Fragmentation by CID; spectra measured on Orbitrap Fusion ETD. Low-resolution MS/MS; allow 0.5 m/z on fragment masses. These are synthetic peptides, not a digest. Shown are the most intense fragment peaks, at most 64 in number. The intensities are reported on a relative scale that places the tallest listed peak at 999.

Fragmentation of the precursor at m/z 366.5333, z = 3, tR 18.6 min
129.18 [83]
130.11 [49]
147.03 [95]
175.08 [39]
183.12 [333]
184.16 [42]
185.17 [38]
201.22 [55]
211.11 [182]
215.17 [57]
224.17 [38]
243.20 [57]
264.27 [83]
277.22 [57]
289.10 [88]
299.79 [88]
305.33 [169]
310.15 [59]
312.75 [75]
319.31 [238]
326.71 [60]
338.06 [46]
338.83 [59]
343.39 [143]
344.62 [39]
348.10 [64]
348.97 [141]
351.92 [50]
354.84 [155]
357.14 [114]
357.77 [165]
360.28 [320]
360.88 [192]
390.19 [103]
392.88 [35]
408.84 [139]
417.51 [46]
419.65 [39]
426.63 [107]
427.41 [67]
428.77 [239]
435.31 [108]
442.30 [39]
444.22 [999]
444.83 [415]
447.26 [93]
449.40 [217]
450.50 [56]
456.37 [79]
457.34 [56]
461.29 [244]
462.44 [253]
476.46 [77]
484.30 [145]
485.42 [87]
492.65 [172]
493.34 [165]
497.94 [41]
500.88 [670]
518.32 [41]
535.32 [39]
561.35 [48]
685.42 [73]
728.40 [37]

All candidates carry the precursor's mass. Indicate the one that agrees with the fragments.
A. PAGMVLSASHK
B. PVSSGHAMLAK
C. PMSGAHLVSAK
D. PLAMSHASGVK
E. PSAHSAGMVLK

Option D. b and y ions matched in the spectrum: 6 for A, 4 for B, 7 for C, 14 for D and 9 for E.

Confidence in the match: 0.99
Interpreted peaks:
* 147.03 = y1
* 183.12 = a2
* 211.11 = b2
* 299.79 = y6^2
* 319.31 = b6^2
* 343.39 = y7^2
* 354.84 = b7^2
* 360.88 = precursor-H2O^3
* 390.19 = y4
* 408.84 = y8^2
* 426.63 = b9^2
* 444.22 = y9^2
* 461.29 = y5
* 476.46 = b10^2
* 500.88 = y10^2
* 685.42 = y7